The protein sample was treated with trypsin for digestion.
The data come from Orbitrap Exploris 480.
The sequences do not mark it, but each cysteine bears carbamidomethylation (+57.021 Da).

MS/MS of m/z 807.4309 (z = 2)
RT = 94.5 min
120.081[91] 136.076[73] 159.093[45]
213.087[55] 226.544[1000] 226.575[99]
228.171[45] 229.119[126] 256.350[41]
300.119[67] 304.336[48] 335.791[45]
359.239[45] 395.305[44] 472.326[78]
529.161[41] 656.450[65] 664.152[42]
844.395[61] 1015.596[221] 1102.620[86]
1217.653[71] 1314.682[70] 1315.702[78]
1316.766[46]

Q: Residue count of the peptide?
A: Peptide length = 15 residues.

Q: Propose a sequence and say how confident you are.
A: LDAPDSPFDAIILAR, probability 99%

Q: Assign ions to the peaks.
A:
imm. F: 120.081
b2: 229.119
int. PDS: 300.119
y3: 359.239
y4: 472.326
y6: 656.450
y9: 1015.596
y10: 1102.620
y11: 1217.653
y12: 1314.682

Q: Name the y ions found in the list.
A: y3, y4, y6, y9, y10, y11 and y12.

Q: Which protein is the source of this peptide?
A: Porphobilinogen deaminase (FOMPIDRAFT_1093440, S8FAZ3, Fomitopsis schrenkii), residues 170 to 184.